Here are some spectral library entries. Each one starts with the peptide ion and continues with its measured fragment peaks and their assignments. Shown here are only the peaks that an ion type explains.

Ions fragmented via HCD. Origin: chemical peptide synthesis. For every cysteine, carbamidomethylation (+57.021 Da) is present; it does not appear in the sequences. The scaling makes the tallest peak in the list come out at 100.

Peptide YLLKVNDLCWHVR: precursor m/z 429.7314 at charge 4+
- 136.076 / 34 [imm Y]
- 159.092 / 1 [imm W]
- 175.119 / 2 [y1]
- 199.180 / 3 [LL-28 internal]
- 227.175 / 2 [LL internal]
- 242.186 / 3 [LK internal]
- 249.160 / 28 [a2]
- 274.187 / 2 [y2]
- 277.155 / 8 [b2]
- 299.167 / 1 [y4^2]
- 379.181 / 3 [y5^2]
- 411.247 / 5 [y3]
- 425.478 / 2 [parent-17^4]
- 425.726 / 3 [parent-17^4 isotope]
- 435.723 / 6 [y6^2]
- 442.896 / 13 [y10^3]
- 480.591 / 100 [y11^3]
- 493.237 / 3 [y7^2]
- 518.286 / 49 [y12^3]
- 550.254 / 5 [y8^2]
- 597.327 / 4 [y4]
- 599.793 / 22 [y9^2]
- 655.331 / 1 [y10-17^2]
- 663.840 / 10 [y10^2]
- 720.379 / 1 [y11^2]
- 757.354 / 2 [y5]
Reliability: very high, 99%

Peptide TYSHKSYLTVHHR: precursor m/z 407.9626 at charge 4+
- 110.071 / 4 [imm H]
- 136.076 / 5 [imm Y]
- 175.119 / 7 [y1]
- 225.098 / 4 [SH internal]
- 225.122 / 6 [y3^2]
- 237.123 / 40 [a2]
- 265.118 / 6 [b2]
- 274.655 / 2 [y4^2]
- 312.178 / 7 [y2]
- 325.180 / 2 [y5^2]
- 380.877 / 2 [y9^3]
- 381.212 / 3 [y9^3 isotope]
- 381.722 / 5 [y6^2]
- 382.700 / 4 [y12^4]
- 403.461 / 47 [parent-18^4]
- 403.711 / 41 [parent-18^4 isotope]
- 426.565 / 8 [y10^3]
- 426.899 / 9 [y10^3 isotope]
- 439.890 / 2 [b11^3]
- 440.225 / 3 [SHKS internal]
- 449.237 / 10 [y3]
- 455.577 / 100 [y11^3]
- 463.253 / 3 [y7^2]
- 506.771 / 13 [y8^2]
- 509.932 / 49 [y12^3]
- 548.300 / 4 [y4]
- 562.301 / 4 [y9-17^2]
- 570.817 / 10 [y9^2]
- 649.352 / 3 [y5]
- 659.331 / 2 [b11^2]
Reliability: very high, 99%